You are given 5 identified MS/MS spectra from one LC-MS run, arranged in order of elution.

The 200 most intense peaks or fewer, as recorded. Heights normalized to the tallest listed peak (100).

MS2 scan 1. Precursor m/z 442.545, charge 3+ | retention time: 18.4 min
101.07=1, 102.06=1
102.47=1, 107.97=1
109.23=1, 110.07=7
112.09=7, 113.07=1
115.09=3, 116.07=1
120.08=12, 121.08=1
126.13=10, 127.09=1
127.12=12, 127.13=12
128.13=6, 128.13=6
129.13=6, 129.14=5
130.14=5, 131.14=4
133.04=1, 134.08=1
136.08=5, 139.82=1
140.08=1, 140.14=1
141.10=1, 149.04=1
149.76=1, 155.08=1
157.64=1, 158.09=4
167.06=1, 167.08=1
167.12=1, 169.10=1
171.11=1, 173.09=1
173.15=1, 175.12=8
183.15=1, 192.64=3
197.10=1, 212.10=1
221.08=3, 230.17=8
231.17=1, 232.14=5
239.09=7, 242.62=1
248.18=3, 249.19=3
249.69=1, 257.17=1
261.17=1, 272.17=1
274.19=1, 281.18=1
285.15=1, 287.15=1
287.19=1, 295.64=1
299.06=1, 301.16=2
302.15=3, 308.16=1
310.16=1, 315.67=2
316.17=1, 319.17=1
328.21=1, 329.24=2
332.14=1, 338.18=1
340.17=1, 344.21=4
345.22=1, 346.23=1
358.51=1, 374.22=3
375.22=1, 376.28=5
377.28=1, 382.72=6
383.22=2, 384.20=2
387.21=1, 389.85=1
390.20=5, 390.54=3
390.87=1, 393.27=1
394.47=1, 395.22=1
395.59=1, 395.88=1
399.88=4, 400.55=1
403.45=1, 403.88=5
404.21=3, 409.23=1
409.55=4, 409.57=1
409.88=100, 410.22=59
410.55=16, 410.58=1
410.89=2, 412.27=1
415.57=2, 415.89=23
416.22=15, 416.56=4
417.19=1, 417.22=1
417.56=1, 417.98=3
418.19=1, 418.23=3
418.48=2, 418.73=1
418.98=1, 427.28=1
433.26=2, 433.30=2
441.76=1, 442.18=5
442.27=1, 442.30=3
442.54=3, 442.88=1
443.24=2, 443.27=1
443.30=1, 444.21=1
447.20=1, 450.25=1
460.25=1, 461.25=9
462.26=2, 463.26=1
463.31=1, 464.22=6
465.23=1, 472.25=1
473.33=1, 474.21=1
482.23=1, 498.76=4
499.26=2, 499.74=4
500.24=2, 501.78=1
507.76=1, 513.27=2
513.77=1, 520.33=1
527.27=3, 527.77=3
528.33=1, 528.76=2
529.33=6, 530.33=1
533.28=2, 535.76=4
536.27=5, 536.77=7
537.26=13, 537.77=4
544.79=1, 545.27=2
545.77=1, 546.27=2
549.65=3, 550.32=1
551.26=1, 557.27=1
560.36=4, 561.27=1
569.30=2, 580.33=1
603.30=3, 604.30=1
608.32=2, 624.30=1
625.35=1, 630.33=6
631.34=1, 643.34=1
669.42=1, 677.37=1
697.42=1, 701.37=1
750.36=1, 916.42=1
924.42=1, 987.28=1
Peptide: [TMT6plex]-GSSFRYS[Phospho]GR
Chance of being right: 0.99
Elemental formula: C51[13C]4H86N16[15N]O19P
Measured neutral mass: 1324.613 Da
Stretches of unproven order: Y6-S7
What each peak is: 409.88 prec-H3PO4^3, 410.22 prec-H3PO4^3+i, 410.55 prec-H3PO4^3+2i, 120.08 immonium F, 127.12 reporter, 127.13 reporter, 126.13 reporter, 461.25 b3, 230.17 tag ion, 175.12 y1, 112.09 immonium R-NH3, 464.22 y4-H3PO4, 128.13 reporter, 129.13 reporter, 128.13 reporter, 382.72 b5^2, 136.08 immonium Y, 130.14 reporter, 129.14 reporter, 232.14 y2, 158.09 y1-NH3, 498.76 b7-H3PO4^2, 131.14 reporter, 527.27 b8-H3PO4^2, 442.54 prec^3, 527.77 b8-H3PO4^2+i, 374.22 b2, 608.32 b4, 383.22 b5^2+i, 384.20 y6-H3PO4^2, 301.16 y3-H3PO4, 410.89 prec-H3PO4^3+3i, 462.26 b3+i, 499.26 b7-H3PO4^2+i, 433.26 a3, 465.23 y4-H3PO4+i, 580.33 a4, 121.08 immonium F+i, 287.19 b1, 442.88 prec^3+i, 346.23 a2, 231.17 tag ion+i, 463.26 b3+2i, 375.22 b2+i

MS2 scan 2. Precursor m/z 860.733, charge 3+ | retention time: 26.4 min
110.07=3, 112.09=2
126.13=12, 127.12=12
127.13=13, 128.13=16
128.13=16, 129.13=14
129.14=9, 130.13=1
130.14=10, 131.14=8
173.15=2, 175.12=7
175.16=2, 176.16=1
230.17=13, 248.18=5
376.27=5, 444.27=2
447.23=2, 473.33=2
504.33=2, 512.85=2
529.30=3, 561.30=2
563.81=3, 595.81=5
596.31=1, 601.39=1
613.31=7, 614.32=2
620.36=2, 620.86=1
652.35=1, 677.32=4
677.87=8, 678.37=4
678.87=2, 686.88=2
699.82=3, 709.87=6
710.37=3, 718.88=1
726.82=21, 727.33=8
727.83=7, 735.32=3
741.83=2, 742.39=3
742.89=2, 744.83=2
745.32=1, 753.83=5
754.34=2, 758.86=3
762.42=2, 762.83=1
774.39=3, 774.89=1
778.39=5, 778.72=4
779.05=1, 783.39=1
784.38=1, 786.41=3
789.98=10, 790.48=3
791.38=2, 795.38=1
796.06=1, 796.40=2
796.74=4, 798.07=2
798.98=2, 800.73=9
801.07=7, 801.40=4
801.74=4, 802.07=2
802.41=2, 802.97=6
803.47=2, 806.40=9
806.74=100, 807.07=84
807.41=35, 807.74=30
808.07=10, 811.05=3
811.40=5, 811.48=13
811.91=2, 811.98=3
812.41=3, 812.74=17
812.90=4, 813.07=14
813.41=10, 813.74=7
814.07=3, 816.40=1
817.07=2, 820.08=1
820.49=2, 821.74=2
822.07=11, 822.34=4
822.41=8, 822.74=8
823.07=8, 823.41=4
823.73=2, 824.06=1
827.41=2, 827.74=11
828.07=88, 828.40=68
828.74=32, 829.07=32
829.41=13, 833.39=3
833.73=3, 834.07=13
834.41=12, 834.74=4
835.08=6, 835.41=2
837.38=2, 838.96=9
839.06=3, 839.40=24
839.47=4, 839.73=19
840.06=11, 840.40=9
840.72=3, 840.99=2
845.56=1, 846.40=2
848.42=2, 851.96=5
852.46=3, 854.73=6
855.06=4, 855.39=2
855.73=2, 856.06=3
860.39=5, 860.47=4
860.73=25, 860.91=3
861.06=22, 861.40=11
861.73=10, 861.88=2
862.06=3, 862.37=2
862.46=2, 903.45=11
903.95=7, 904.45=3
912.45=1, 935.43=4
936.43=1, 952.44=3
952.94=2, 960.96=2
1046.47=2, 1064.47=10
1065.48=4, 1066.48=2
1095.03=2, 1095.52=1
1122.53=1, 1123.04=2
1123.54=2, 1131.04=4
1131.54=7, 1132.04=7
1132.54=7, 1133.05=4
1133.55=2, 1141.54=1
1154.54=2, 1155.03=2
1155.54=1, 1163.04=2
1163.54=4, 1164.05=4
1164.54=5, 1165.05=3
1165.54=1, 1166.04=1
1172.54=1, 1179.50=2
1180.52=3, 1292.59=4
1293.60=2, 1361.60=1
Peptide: [TMT6plex]-GM[Oxidation]QDSK[TMT6plex]S[Phospho]LDEISGAC[Carbamidomethyl]GGGTR
Chance of being right: 0.95
Elemental formula: C94[13C]8H173N28[15N]2O41PS2
Source protein: BLOC-1 related complex subunit 6 (borcs6, Q1LVE2)
Measured neutral mass: 2579.177 Da
Stretches of unproven order: G1-D4, S5-K6, G13-C15, G16-T19
What each peak is: 828.07 prec-H3PO4^3, 828.40 prec-H3PO4^3+i, 828.74 prec-H3PO4^3+2i, 829.07 prec-H3PO4^3+3i, 860.73 prec^3, 839.40 prec-CH4SO^3, 861.06 prec^3+i, 839.73 prec-CH4SO^3+i, 128.13 reporter, 128.13 reporter, 129.13 reporter, 230.17 tag ion, 127.13 reporter, 126.13 reporter, 127.12 reporter, 861.40 prec^3+2i, 903.45 y16-H3PO4^2, 840.06 prec-CH4SO^3+2i, 130.14 reporter, 1064.47 y11, 861.73 prec^3+3i, 840.40 prec-CH4SO^3+3i, 129.14 reporter, 131.14 reporter, 903.95 y16-H3PO4^2+i, 175.12 y1, 613.31 b4-CH4SO, 709.87 b9-H3PO4^2, 854.73 prec-H2O^3, 595.81 b7-H3PO4^2, 1065.48 y11+i, 935.43 y10, 822.34 y9, 855.06 prec-H2O^3+i, 677.32 b4, 1292.59 y13, 758.86 b9^2, 904.45 y16-H3PO4^2+2i, 735.32 y8, 710.37 b9-H3PO4^2+i, 774.39 b10-H3PO4^2, 952.44 y16^2, 855.39 prec-H2O^3+2i, 561.30 b6^2, 1179.50 y12, 1046.47 y11-H2O, 614.32 b4-CH4SO+i, 1154.54 b19-H3PO4^2, 855.73 prec-H2O^3+3i, 1066.48 y11+2i, 952.94 y16^2+i, 447.23 y5, 960.96 y17-H3PO4^2, 112.09 immonium R-NH3, 1155.03 b19-H3PO4^2+i, 1293.60 y13+i, 652.35 b8-H3PO4^2, 1155.54 b19-H3PO4^2+2i, 130.13 reporter, 1361.60 y14-H3PO4, 936.43 y10+i, 774.89 b10-H3PO4^2+i, 596.31 b7-H3PO4^2+i

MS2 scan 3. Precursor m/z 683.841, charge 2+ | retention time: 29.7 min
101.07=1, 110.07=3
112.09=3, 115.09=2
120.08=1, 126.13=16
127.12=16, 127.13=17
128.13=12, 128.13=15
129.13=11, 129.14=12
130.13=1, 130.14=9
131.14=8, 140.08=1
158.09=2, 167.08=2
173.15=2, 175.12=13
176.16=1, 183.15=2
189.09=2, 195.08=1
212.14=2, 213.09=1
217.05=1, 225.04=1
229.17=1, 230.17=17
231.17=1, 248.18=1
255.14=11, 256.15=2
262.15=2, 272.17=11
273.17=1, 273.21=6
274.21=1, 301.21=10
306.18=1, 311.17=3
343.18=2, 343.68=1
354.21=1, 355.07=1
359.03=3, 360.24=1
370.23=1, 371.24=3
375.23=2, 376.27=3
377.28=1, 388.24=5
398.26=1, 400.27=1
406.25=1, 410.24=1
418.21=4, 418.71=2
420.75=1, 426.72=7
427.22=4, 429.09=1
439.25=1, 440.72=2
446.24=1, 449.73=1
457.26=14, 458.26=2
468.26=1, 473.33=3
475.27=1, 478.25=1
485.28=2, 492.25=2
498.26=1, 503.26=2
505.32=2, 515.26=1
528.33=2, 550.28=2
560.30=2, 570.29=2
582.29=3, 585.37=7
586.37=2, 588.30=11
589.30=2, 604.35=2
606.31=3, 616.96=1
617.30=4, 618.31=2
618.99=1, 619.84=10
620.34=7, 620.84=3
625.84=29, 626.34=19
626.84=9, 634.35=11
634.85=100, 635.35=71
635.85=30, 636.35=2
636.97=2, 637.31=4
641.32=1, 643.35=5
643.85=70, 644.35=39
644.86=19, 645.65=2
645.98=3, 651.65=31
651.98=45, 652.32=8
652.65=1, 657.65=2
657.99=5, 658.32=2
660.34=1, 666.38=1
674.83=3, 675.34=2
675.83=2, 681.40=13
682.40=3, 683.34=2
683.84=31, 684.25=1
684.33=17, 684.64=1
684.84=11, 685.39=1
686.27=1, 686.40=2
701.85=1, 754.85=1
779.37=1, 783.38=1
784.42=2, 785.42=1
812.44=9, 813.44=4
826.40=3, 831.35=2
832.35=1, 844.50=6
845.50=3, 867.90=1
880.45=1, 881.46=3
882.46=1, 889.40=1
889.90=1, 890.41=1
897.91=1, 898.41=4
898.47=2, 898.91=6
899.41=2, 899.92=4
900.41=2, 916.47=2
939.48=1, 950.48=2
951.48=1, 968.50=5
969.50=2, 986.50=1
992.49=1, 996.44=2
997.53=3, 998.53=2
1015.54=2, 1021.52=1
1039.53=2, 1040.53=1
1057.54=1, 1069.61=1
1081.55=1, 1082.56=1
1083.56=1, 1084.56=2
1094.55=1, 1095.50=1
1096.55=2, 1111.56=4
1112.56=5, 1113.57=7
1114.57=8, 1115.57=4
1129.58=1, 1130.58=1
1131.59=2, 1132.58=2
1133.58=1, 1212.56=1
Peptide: [TMT6plex]-ASS[Phospho]MPVNVPR
Chance of being right: 0.99
Elemental formula: C52[13C]4H97N15[15N]O19PS
Source protein: KN motif and ankyrin repeat domain-containing protein 4 isoform X1 (kank4, A0AC58JVD6)
Measured neutral mass: 1365.667 Da
Stretches of unproven order: P5-V6
What each peak is: 634.85 prec-H3PO4^2, 635.35 prec-H3PO4^2+i, 683.84 prec^2, 635.85 prec-H3PO4^2+2i, 684.33 prec^2+i, 127.13 reporter, 230.17 tag ion, 126.13 reporter, 127.12 reporter, 128.13 reporter, 457.26 b3-H3PO4, 175.12 y1, 681.40 y6, 128.13 reporter, 129.14 reporter, 255.14 y2-NH3, 684.84 prec^2+2i, 272.17 y2, 588.30 b4-H3PO4, 129.13 reporter, 301.21 b1, 812.44 y7, 130.14 reporter, 131.14 reporter, 273.21 a1, 968.50 y9-H3PO4, 388.24 b2, 813.44 y7+i, 674.83 prec-H2O^2, 881.46 y8-H3PO4, 682.40 y6+i, 311.17 internal PVN, 997.53 b8-H3PO4, 371.24 y3, 112.09 immonium R-NH3, 636.35 prec-H3PO4^2+3i, 969.50 y9-H3PO4+i, 158.09 y1-NH3, 458.26 b3-H3PO4+i, 485.28 y4, 784.42 b6-H3PO4, 898.47 b7-H3PO4, 675.34 prec-H2O^2+i, 996.44 b7, 589.30 b4-H3PO4+i, 998.53 b8-H3PO4+i, 256.15 y2-NH3+i, 468.26 y4-NH3, 360.24 a2, 231.17 tag ion+i, 882.46 y8-H3PO4+i, 686.27 b4, 274.21 a1+i, 1095.50 b8, 785.42 b6-H3PO4+i, 273.17 y2+i, 410.24 internal PVNV, 370.23 b2-H2O, 354.21 y3-NH3, 130.13 reporter

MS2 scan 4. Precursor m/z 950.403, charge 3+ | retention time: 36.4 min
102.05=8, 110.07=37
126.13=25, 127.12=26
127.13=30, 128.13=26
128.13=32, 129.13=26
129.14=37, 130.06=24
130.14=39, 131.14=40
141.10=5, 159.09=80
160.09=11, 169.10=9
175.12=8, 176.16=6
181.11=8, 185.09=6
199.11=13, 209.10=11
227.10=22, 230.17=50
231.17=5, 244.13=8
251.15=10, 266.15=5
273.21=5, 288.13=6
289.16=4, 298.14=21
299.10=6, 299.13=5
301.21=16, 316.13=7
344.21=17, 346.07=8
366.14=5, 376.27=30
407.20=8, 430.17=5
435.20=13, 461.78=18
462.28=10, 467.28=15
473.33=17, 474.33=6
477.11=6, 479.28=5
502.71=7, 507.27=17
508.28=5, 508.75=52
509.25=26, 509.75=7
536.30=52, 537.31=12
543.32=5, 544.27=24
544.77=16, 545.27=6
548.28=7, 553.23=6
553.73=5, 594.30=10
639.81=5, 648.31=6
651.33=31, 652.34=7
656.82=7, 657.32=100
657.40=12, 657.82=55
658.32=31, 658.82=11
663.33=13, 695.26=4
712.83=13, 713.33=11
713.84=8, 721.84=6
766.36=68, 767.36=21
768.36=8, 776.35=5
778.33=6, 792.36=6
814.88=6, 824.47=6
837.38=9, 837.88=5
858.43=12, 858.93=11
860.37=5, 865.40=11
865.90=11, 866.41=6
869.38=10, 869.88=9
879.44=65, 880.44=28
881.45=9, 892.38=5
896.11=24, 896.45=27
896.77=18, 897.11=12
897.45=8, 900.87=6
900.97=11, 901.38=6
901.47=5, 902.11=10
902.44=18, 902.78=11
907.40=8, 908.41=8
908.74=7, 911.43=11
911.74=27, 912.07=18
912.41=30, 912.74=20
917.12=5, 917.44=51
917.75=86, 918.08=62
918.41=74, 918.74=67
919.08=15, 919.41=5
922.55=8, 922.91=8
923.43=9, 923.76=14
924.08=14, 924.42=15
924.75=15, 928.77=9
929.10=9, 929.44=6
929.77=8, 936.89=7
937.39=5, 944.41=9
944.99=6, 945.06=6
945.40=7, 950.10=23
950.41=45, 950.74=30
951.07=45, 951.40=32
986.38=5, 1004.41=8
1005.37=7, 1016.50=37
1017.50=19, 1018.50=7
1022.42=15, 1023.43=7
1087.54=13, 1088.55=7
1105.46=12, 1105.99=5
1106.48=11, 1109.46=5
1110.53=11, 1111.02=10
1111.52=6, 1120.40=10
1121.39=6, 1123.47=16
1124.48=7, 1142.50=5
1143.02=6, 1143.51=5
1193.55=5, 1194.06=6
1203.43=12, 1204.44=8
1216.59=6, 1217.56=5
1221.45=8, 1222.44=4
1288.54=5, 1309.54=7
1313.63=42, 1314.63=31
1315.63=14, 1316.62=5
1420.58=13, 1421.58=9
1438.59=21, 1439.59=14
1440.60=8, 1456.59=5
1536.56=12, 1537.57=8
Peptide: [TMT6plex]-NYSS[Phospho]EDDTWEPEAHLDDC[Carbamidomethyl]K[TMT6plex]
Chance of being right: 0.95
Competing matches: [TMT6plex]-NYS[Phospho]SEDDTWEPEAHLDDC[Carbamidomethyl]K[TMT6plex] (confidence 0.05)
Elemental formula: C112[13C]8H176N27[15N]2O47PS
Source protein: M-phase phosphoprotein 8 (mphosph8, B0S768)
Measured neutral mass: 2848.187 Da
Stretches of unproven order: S4-D6
What each peak is for the first candidate: 657.32 y9^2, 159.09 immonium W, 766.36 y4, 879.44 y5, 657.82 y9^2+i, 536.30 y2, 508.75 y6^2, 230.17 tag ion, 950.41 prec^3, 951.07 prec^3+2i, 1313.63 y9, 131.14 reporter, 130.14 reporter, 110.07 immonium H, 129.14 reporter, 1016.50 y6, 951.40 prec^3+3i, 128.13 reporter, 651.33 y3, 658.32 y9^2+2i, 1314.63 y9+i, 950.74 prec^3+i, 127.13 reporter, 376.27 y1, 880.44 y5+i, 128.13 reporter, 129.13 reporter, 127.12 reporter, 509.25 y6^2+i, 126.13 reporter, 544.27 y7^2, 227.10 internal EP, 298.14 internal PEA, 767.36 y4+i, 1438.59 b10-H3PO4, 1017.50 y6+i, 507.27 b2, 344.21 b1, 1123.47 b8-H3PO4, 544.77 y7^2+i, 1022.42 b7-H3PO4, 1315.63 y9+2i, 1439.59 b10-H3PO4+i, 712.83 y10-H2O^2, 435.20 internal PEAH, 1087.54 y7, 199.11 internal EP-CO, 663.33 b4-H3PO4, 537.31 y2+i, 1203.43 b8-H2O, 1536.56 b10, 865.40 y12^2, 658.82 y9^2+3i, 713.33 y10-H2O^2+i, 865.90 y12^2+i, 160.09 immonium W+i, 209.10 internal AH, 251.15 internal HL, 1120.40 b7, 594.30 b3, 881.45 y5+2i, 944.41 prec-H2O^3, 181.11 internal AH-CO, 908.41 b6-H3PO4+i, 1204.44 b8-H2O+i, 1440.60 b10-H3PO4+2i, 768.36 y4+2i, 907.40 b6-H3PO4, 102.05 immonium E, 1221.45 b8, 922.91 y13^2, 713.84 y10-H2O^2+2i, 1537.57 b10+i, 1018.50 y6+2i, 1023.43 b7-H3PO4+i, 936.89 b14-H3PO4^2, 509.75 y6^2+2i, 1309.54 b9-H3PO4, 1005.37 b6, 1124.48 b8-H3PO4+i, 652.34 y3+i, 548.28 internal PEAHL, 316.13 internal WE, 1088.55 y7+i, 814.88 y11^2, 288.13 internal TW, 721.84 y10^2, 792.36 b5-H3PO4, 545.27 y7^2+2i, 866.41 y12^2+2i, 1121.39 b7+i, 1216.59 y8, 648.31 y9-H2O^2, 937.39 b14-H3PO4^2+i, 231.17 tag ion+i, 508.28 b2+i, 479.28 a2

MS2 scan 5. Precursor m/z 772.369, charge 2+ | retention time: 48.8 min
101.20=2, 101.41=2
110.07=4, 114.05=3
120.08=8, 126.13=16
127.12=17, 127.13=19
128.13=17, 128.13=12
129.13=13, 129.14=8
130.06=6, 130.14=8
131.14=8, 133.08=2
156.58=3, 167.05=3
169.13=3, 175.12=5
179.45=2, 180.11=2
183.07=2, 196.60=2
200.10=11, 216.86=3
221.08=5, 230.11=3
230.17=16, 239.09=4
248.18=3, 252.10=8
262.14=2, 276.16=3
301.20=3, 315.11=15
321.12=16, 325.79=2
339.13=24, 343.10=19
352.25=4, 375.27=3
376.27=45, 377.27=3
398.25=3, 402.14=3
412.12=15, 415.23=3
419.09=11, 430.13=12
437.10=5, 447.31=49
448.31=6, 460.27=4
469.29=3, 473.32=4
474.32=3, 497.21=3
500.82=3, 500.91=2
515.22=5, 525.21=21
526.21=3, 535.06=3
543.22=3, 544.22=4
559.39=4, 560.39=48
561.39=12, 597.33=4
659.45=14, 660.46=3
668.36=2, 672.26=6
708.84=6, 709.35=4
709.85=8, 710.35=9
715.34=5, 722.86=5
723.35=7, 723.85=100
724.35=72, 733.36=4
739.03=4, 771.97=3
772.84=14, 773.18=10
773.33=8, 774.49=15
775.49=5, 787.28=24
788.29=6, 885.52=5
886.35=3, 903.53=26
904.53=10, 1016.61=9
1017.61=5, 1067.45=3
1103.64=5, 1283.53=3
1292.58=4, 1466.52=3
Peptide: [Acetyl]-AS[Phospho]C[Carbamidomethyl]SIEDVLAK[TMT6plex]
Chance of being right: 0.95
Elemental formula: C59[13C]4H108N14[15N]O25PS
Source protein: Ribosome biogenesis regulatory protein (rrs1, Q7SX91)
Measured neutral mass: 1542.723 Da
Stretches of unproven order: S2-C3
What each peak is: 447.31 y2, 560.39 y3, 376.27 y1, 903.53 y6, 787.28 b7-H3PO4, 127.13 reporter, 343.10 b3-H3PO4, 128.13 reporter, 127.12 reporter, 230.17 tag ion, 126.13 reporter, 774.49 y5, 659.45 y4, 129.13 reporter, 128.13 reporter, 561.39 y3+i, 430.13 b4-H3PO4, 904.53 y6+i, 1016.61 y7, 129.14 reporter, 131.14 reporter, 130.14 reporter, 672.26 b6-H3PO4, 788.29 b7-H3PO4+i, 448.31 y2+i, 885.52 y6-H2O, 1103.64 y8, 775.49 y5+i, 1017.61 y7+i, 377.27 y1+i, 543.22 b5-H3PO4, 114.05 b1, 886.35 b8-H3PO4, 660.46 y4+i, 183.07 b2-H3PO4

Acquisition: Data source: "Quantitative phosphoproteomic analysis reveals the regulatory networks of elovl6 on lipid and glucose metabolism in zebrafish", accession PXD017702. The sample was taken from Danio rerio. The study asks how loss of the fatty acid elongase elovl6 rewires lipid and glucose metabolism in zebrafish liver. Livers of wild-type and elovl6 knockout fish (three fish pooled per sample, three samples per genotype) were analysed by transcriptomics, TMT proteomics and TMT phosphoproteomics. These runs are high-pH fractions of one TMT-labelled, phosphopeptide-enriched pool holding both genotypes. Sample conditions: material: liver; extract: IMAC phosphopeptide enrichment; tmt mix: wild type and elovl6 knockout livers. Protein digestion was performed with trypsin. Instrument: Q Exactive Plus, HCD.